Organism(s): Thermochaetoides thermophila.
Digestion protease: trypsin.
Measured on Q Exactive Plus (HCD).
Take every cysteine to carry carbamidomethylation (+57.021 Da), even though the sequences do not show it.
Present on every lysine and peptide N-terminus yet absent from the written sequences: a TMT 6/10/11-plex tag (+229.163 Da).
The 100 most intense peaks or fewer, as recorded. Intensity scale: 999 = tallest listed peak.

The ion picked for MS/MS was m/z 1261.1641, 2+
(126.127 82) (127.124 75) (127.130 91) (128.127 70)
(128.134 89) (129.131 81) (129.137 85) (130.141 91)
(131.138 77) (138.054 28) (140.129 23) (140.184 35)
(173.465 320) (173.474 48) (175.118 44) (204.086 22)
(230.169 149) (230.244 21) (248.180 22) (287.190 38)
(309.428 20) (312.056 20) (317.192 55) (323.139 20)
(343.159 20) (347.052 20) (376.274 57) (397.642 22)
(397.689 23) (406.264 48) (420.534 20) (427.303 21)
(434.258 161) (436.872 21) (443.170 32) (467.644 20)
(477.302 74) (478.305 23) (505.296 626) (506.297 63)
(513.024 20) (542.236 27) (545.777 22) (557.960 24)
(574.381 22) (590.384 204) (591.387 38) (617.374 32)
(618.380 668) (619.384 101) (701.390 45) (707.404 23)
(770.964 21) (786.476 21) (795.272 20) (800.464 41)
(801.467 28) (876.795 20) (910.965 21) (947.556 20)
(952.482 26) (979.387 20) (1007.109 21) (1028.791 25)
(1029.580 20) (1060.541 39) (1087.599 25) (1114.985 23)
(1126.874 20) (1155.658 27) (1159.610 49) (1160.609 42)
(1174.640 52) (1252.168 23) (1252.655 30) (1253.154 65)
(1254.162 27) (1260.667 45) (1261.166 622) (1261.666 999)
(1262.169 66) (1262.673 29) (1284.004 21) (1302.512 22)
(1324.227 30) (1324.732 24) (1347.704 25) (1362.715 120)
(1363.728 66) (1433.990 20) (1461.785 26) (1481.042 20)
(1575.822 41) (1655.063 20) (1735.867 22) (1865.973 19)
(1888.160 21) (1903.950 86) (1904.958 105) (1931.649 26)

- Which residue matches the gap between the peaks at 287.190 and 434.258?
  Taking the difference yields 147.068, in agreement with phenylalanine (F), residue mass 147.068.

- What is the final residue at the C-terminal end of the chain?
  That is arginine (R).

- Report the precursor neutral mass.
  Subtract 1.00728 from the m/z and multiply the result by 2: 2520.314 Da.

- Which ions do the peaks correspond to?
  175.118  y1
317.192  y3
701.390  y7
800.464  y8
1087.599  y11
1174.640  y12
1362.715  y14
1461.785  y15
1575.822  y16
1735.867  y17
1903.950  y19
952.482  y19^2+
287.190  b1
434.258  b2
505.296  b3
618.380  b4
786.476  b6
1060.541  b8
1159.610  b9
1347.704  b11
406.264  a2
477.302  a3
590.384  a4
1252.168  prec-H2O^2+
1252.655  prec-NH3^2+
1261.166  prec^2+
443.170  internal PACN
542.236  internal PACNV
230.169  intact tag
126.127  reporter
127.124  reporter
127.130  reporter
128.127  reporter
128.134  reporter
129.131  reporter
129.137  reporter
130.141  reporter
131.138  reporter
478.305  a3 M+1
506.297  b3 M+1
591.387  a4 M+1
619.384  b4 M+1
801.467  y8 M+1
1160.609  b9 M+1
1253.154  prec-NH3^2+ M+1
1261.666  prec^2+ M+1
1262.169  prec^2+ M+2
1262.673  prec^2+ M+3
1363.728  y14 M+1
1904.958  y19 M+1

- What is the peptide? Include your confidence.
  GFAIPACNVTSSSTVVAALEAAR
Certainty: 99%

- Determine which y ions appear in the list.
  y1, y3, y7, y8, y11, y12, y14, y15, y16, y17 and y19.

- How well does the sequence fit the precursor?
  Compared with the calculated m/z (1261.1677), the error amounts to -2.9 ppm.

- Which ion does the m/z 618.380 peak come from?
  The peak at m/z 618.380 is b4: the first 4 residues (GFAI), charge 1+.